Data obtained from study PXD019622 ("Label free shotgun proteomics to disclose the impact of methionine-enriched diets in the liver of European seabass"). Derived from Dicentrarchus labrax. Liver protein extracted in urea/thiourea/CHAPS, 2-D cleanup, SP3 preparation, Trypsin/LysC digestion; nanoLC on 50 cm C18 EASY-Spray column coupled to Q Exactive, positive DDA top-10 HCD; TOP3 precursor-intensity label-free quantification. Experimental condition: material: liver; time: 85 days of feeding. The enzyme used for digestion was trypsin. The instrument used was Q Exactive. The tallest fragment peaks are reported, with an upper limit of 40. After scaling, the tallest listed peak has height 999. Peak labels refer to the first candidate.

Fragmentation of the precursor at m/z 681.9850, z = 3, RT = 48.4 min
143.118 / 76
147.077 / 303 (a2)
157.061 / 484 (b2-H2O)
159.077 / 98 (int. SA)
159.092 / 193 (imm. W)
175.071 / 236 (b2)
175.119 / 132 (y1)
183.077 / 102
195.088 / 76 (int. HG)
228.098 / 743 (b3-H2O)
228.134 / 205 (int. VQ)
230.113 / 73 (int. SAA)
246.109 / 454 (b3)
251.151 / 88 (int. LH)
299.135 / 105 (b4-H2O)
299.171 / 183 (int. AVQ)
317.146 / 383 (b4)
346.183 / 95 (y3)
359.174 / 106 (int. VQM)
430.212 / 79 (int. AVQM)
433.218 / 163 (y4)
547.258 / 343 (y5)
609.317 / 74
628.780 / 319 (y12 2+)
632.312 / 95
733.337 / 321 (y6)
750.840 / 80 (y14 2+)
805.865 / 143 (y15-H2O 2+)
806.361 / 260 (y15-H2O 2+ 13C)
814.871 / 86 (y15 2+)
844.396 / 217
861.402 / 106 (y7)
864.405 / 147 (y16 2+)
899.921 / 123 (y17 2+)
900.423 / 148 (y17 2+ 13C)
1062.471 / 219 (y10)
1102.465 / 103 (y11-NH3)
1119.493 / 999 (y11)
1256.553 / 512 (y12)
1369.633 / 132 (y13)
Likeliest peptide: SSAAVQMLHGGGSQWNSGNR, secure, 99%
PTMs: none; Precursor error: -0.4 ppm; Bond coverage: 15 of 19; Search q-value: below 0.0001; Observed mass: 2042.933 Da